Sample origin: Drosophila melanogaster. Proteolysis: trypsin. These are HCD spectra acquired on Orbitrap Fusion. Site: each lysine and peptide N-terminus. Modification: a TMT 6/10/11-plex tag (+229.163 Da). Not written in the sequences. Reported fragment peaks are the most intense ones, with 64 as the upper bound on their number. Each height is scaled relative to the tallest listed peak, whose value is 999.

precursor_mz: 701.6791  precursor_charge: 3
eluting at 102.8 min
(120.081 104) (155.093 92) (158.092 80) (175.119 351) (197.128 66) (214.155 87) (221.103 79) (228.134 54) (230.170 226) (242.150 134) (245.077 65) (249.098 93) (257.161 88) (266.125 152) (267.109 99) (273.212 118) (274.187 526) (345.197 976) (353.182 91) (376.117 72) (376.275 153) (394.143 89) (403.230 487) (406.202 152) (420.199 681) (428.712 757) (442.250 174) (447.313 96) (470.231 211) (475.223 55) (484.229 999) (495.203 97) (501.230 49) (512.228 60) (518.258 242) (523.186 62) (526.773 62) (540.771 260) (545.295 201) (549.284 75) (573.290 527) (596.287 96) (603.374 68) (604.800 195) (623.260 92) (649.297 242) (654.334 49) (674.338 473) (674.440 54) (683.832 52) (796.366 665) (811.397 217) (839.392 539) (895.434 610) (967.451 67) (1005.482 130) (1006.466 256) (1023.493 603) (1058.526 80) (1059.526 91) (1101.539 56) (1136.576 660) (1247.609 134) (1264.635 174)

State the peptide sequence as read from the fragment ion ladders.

The uncharged mass of the precursor at m/z 701.6791 (3+) is 2102.015 Da.

y ions read from the C-terminal end; the starting point is water plus a proton (19.018):
y1 175.119: +156.101 = R
y2 274.187: +99.068 = V
y3 403.230: +129.043 = E
y4 518.258: +115.028 = D
y5 649.297: +131.039 = M
y6 796.366: +147.069 = F
y7 895.434: +99.068 = V
y8 1023.493: +128.059 = Q
y9 1136.576: +113.083 = L/I
y10 1264.635: +128.059 = Q
From the end of the y ladder to the whole peptide (MH+): 838.39 = an unread stretch

Take a proton (1.007) as the start and read the b series from the N-terminus:
b1 345.197: +344.190 = D with the terminal +229.16
b2 442.250: +97.053 = P
b3 573.290: +131.040 = M
b5 839.392: +266.102 = perhaps E + H (order unknown)
b6 967.451: +128.059 = Q

So far the sequence reads DPM[266.102 Da]QLQVFMDEVR, with masses in place of the unread parts. Each L may be isoleucine.

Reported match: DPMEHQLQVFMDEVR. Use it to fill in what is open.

The gap of 266.102 is EH, calculated 266.102.
The peptide's calculated mass is 2102.013 Da.

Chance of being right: 99%
Identified fragments:
- 175.119: y1
- 274.187: y2
- 403.230: y3
- 518.258: y4
- 649.297: y5
- 796.366: y6
- 895.434: y7
- 1023.493: y8
- 1136.576: y9
- 1264.635: y10
- 345.197: b1
- 442.250: b2
- 573.290: b3
- 839.392: b5
- 420.199: b5²⁺
- 967.451: b6
- 484.229: b6²⁺
- 540.771: b7²⁺
- 604.800: b8²⁺
- 654.334: b9²⁺
- 158.092: y1-NH3
- 257.161: y2-NH3
- 501.230: y4-NH3
- 1005.482: y8-H2O
- 1006.466: y8-NH3
- 1247.609: y10-NH3
- 475.223: b6-H2O²⁺
- 596.287: b8-NH3²⁺
- 545.295: a3
- 811.397: a5
- 214.155: int QL-CO
- 228.134: int QV
- 242.150: int QL
- 245.077: int DE
- 249.098: int EH-H2O
- 266.125: int HQ
- 267.109: int EH
- 376.117: int MDE
- 394.143: int FMD
- 495.203: int PMEH
- 523.186: int FMDE
- 623.260: int PMEHQ
- 120.081: F immonium
- 230.170: tag ion